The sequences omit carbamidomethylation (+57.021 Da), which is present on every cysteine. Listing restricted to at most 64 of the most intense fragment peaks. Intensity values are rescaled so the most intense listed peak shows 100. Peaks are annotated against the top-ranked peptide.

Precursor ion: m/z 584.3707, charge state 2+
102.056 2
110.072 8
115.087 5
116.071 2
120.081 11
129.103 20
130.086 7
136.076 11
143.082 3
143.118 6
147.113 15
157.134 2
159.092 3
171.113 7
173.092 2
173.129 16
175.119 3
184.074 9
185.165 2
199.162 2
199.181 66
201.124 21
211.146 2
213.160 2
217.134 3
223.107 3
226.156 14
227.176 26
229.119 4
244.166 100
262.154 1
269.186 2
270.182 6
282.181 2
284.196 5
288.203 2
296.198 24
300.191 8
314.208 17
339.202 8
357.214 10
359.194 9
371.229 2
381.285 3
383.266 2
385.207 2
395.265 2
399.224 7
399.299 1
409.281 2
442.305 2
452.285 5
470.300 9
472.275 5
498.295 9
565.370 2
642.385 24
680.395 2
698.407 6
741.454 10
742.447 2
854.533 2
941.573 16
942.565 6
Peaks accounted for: y1 147.113; y2 244.166; y3 359.194; y4 472.275; y6 642.385; y7 741.454; y7++ 371.229; y8 854.533; y9 941.573; b2 227.176; b3 314.208; y1-H2O 129.103; y1-NH3 130.086; y2-H2O 226.156; b3-H2O 296.198; b4-H2O 409.281; b6-H2O 565.370; a2 199.181; internal GI-CO 143.118; internal GI 171.113; internal LS-CO 173.129; internal LV-CO 185.165; internal LS 201.124; internal LV 213.160; internal LD 229.119; internal LVG 270.182; internal SLV-H2O 282.181; internal GIL 284.196; internal SLV 300.191; internal SLVG 357.214; internal LVGI 383.266; internal GILD 399.224
Match: LLSLVGILDPK (prob. 0.99)
Mods: none
Theoretical neutral mass: 1166.7275 Da
Mass error: -0.5 ppm
Intensity explained: 78%
Bond coverage: 8 of 10
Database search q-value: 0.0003
Protein's organism: Neurospora crassa
Precursor neutral mass: 1166.727 Da
Order taken from the database: G6-I7

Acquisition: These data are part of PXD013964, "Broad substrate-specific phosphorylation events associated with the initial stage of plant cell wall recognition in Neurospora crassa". Species sampled: Neurospora crassa. The sample: strain: FGSC 2489; genotype: wild type; medium: Vogel's salts, pre-grown on 2% sucrose; treatment: D-xylose; dose: 2 mM; time: 2 minute. Digestion of the proteins employed trypsin. For these measurements the instrument was Q Exactive.